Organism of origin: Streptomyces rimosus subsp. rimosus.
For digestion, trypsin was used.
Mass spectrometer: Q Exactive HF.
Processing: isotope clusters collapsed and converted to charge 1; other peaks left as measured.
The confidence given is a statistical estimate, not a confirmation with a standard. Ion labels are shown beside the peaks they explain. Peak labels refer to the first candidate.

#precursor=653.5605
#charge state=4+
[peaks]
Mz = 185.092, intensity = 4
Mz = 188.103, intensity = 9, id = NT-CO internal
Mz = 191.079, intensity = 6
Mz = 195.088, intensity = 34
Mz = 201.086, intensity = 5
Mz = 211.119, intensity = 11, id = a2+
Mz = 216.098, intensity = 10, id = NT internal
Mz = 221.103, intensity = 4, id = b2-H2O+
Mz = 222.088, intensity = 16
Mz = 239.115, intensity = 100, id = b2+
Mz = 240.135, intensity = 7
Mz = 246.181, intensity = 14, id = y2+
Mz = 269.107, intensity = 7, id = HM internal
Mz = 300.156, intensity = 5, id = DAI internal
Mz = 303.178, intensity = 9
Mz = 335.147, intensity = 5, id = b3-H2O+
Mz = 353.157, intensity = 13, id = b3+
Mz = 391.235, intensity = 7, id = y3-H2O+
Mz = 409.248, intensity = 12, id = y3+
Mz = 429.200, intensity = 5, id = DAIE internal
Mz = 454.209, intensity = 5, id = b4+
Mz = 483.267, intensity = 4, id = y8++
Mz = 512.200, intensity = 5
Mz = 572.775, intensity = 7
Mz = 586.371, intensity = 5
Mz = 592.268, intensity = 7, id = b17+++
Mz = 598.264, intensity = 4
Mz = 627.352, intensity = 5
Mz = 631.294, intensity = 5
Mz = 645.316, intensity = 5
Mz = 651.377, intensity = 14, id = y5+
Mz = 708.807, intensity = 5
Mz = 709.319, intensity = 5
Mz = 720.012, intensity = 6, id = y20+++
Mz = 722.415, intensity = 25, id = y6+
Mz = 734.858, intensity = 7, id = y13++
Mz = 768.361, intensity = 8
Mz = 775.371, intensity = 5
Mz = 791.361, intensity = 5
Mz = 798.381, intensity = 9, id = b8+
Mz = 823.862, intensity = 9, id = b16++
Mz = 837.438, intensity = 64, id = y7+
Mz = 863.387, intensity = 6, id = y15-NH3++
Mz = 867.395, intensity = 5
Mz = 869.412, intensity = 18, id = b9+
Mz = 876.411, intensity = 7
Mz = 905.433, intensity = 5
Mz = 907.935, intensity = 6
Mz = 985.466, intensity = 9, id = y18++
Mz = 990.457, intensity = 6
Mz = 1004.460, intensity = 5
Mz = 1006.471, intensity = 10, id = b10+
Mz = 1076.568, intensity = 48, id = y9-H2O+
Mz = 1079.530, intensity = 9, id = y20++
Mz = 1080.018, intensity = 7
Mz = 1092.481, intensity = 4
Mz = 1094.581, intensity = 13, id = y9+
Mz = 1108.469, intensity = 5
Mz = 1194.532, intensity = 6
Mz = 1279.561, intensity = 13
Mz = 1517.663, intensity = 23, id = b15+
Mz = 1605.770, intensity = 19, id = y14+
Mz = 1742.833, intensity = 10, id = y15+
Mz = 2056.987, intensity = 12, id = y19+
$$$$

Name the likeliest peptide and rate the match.
  THNTTSGVAHHMAGDEKDAIEYVK: 99%

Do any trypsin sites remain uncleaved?
The peptide has 1, after K17.

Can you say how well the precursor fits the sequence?
The calculated m/z comes out at 653.5606, for an error of -0.1 ppm.

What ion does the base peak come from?
m/z 239.115 corresponds to b2+, i.e. the first 2 residues (TH), charge 1+.

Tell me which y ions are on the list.
y2, y3, y5, y6, y7, y8, y9, y13, y14, y15, y18, y19 and y20.